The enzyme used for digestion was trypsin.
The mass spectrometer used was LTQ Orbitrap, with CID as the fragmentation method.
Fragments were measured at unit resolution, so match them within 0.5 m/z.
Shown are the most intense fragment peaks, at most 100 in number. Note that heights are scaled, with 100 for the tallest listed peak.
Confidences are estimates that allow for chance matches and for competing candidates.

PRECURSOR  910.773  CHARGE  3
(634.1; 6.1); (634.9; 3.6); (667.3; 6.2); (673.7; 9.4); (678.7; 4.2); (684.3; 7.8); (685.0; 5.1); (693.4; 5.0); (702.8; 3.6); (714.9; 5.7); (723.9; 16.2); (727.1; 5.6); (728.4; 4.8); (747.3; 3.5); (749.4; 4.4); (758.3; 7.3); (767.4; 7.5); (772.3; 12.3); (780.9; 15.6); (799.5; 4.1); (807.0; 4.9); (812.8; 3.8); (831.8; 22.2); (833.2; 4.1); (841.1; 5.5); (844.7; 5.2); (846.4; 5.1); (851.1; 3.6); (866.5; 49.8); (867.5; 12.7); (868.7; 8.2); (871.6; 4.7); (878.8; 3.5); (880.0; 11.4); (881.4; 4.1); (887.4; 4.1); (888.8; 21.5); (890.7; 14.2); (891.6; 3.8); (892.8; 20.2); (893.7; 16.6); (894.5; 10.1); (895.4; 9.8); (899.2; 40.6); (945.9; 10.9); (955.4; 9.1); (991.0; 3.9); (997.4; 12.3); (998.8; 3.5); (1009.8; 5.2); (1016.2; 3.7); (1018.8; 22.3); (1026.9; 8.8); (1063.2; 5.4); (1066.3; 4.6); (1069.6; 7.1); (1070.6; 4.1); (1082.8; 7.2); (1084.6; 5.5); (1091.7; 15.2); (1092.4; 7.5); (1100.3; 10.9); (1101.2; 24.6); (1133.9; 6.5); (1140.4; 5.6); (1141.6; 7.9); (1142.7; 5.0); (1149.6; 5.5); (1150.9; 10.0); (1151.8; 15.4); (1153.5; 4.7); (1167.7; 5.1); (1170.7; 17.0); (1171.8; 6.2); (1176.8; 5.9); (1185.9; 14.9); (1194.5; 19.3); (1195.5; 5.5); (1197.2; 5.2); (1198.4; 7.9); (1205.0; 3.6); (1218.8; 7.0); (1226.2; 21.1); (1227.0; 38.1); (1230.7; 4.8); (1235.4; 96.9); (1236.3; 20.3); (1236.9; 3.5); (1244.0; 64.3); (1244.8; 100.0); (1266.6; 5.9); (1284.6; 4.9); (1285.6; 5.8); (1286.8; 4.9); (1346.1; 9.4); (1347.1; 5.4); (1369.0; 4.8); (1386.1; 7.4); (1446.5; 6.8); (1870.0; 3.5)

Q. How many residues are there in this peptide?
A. A total of 25 residues.

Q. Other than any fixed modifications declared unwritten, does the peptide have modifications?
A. Modifications to report: none.

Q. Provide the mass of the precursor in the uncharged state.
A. First m/z − 1.00728, then × 3: 2729.297 Da.

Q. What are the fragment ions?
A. 955.4 [y8], 1069.6 [y9 +N], 1170.7 [y10 +T], 1284.6 [y11 +N], 693.4 [y12++ +T], 1100.3 [y20++], 1149.6 [y21++ +V], 997.4 [b10], 1084.6 [b11 +S], 673.7 [b13++ +NF], 723.9 [b14++ +T], 780.9 [b15++ +N], 831.8 [b16++ +T], 888.8 [b17++ +N], 945.9 [b18++ +N], 1026.9 [b19++ +Y], 1150.9 [b21++ +FT], 1194.5 [b22++ +S], 1244.0 [b23++ +V], 1266.6 [y11-H2O], 1235.4 [b23-H2O++], 772.3 [b15-NH3++ or b15-H2O++], 1091.7 [b20-H2O++ or y20-NH3++], 1185.9 [b22-H2O++ or b22-NH3++], 1070.6 [y9 iso1], 1171.8 [y10 iso1]

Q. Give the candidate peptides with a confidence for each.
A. DGFIVGIHSASNFTNTNNYFTSVPK, probability 99%